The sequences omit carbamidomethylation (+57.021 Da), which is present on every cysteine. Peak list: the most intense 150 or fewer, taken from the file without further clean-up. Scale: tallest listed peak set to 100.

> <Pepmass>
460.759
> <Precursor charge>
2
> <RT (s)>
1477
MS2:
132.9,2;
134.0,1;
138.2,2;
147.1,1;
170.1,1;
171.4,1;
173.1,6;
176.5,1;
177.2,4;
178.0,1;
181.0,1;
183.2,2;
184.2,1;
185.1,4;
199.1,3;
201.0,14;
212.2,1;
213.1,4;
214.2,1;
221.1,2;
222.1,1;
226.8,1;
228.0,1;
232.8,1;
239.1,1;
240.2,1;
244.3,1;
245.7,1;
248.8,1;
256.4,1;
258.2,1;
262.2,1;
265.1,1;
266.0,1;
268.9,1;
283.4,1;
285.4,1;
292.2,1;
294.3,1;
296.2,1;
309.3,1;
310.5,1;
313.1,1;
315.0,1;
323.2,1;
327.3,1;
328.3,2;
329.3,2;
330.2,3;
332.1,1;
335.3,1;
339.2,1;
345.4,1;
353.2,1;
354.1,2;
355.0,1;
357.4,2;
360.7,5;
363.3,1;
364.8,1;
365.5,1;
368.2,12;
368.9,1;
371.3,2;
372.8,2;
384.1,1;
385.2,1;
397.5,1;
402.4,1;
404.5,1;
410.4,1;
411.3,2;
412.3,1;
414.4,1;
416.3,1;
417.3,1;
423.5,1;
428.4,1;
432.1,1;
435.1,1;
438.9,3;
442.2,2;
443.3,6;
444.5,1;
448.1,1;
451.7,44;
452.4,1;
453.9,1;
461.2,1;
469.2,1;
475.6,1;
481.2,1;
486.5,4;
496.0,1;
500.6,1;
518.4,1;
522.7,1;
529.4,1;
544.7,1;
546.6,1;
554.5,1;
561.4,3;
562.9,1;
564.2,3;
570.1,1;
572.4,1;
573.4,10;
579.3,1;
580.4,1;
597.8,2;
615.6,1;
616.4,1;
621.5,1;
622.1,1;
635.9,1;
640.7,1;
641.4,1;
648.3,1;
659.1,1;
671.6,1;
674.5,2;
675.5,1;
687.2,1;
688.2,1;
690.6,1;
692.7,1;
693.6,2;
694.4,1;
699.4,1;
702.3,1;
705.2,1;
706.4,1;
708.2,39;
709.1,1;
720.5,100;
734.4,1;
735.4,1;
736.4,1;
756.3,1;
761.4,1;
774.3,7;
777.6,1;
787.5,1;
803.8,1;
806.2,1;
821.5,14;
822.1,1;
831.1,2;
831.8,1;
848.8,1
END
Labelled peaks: y3 357.4, y4 486.5, y5 573.4, y6 720.5, y6^2 360.7, y7 821.5, y7^2 411.3, b2 201.0, b5 564.2, b7 774.3, b3-H2O 330.2, a2 173.1, parent-H2O^2 451.7
Possible sequences:
1. VTFSEPIK (very high, 99%)
Modified residues: none | Monoisotopic mass: 919.5015 Da | Matched intensity: 55% | Source protein: Clostridial hydrophobic W (FXB42_07820, A0A5D0WNU2) | Taxon: Acetobacterium wieringae | Observed mass: 919.503 Da | Order not shown by the fragments: P6-I7

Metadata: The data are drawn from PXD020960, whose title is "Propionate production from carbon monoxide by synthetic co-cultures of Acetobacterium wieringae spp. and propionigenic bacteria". Species listed for the study: Acetobacterium wieringae and Anaerotignum neopropionicum DSM 3847. Sample conditions: strain: Acetobacterium wieringae strain JM + Anaerotignum neopropionicum DSM 3847; material: cell pellet; treatment: carbon monoxide with 20 mM acetate; medium: basal medium with 1 mM formate, 0.1 g/L yeast extract, 20 mM acetate, CO/N2/CO2 (50:30:20) headspace; time: day 15; extract: SDS lysate, in-gel trypsin digest; fraction: gel slice 3. The digestion used trypsin. Spectra were recorded on LTQ Orbitrap using CID fragmentation. Fragments were measured at unit resolution, so match them within 0.5 m/z.